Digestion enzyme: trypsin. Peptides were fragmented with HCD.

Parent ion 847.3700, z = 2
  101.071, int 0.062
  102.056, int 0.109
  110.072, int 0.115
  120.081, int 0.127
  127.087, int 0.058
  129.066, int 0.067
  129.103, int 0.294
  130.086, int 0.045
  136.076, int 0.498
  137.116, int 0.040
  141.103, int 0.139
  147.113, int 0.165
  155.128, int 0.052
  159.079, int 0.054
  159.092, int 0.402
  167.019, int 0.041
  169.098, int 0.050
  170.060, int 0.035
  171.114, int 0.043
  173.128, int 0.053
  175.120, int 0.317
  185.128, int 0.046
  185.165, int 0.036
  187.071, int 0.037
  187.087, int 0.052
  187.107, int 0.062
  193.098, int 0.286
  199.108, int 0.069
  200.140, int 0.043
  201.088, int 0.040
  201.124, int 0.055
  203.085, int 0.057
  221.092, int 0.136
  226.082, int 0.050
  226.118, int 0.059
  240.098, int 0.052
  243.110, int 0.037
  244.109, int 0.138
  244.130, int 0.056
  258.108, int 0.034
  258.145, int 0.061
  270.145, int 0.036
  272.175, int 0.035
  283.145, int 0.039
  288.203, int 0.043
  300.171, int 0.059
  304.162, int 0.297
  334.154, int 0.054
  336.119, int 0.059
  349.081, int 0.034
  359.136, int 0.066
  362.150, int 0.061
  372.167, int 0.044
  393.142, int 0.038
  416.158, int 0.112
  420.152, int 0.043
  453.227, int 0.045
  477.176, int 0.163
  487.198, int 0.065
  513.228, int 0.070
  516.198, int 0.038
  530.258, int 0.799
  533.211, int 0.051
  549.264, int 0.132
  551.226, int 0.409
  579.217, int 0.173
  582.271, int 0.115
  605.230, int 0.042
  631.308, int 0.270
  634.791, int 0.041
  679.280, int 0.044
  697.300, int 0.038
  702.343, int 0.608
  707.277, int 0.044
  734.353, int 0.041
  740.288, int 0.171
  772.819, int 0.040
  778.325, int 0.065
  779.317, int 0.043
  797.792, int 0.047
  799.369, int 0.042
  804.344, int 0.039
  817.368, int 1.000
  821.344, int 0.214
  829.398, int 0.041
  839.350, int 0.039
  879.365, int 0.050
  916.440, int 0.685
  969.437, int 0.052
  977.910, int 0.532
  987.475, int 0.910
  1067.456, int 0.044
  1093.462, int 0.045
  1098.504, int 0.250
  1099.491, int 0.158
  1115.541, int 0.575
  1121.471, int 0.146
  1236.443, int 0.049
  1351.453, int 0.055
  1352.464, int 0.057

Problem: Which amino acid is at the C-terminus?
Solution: R = arginine.

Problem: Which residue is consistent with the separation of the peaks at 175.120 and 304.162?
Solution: Gap 129.042: glutamate (E), residue mass 129.043.

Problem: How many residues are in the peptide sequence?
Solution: 15 amino acid residues.

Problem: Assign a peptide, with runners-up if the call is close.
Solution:
#1 GYDGWQAVDATPQ[Deamidated]ER: 90%

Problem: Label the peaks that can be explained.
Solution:
imm(Q) 101.071
imm(E) 102.056
imm(Y) 136.076
imm(W) 159.092
int AV 171.114
y1 175.120
int DA 187.071
a2 193.098
int TP 199.108
b2-H2O 203.085
b2 221.092
int GW 244.109
int ATP 270.145
y2 304.162
b3 336.119
int DGW 359.136
int GWQ 372.167
b4 393.142
int DGWQ 487.198
y4-NH3 513.228
y4 530.258
y10-H2O++ 549.264
a5 551.226
b5 579.217
y5 631.308
y6 702.343
b6 707.277
b7 778.325
y7-H2O 799.369
y7 817.368
y8 916.440
y9 987.475
y10-NH3 1098.504
y10 1115.541

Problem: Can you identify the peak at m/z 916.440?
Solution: The ion y8 gives the peak at m/z 916.440; it corresponds to the last 8 residues (VDATPQER), charge 1+.

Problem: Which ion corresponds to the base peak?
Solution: Peak m/z 817.368 -> y7: the last 7 residues (DATPQER), charge 1+.

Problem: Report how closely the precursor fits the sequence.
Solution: Theoretical m/z = 847.3763, thus error = -7.4 ppm.

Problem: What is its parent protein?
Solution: Protein-glutamine gamma-glutamyltransferase 4 (TGM4, P49221), residues 342 to 356.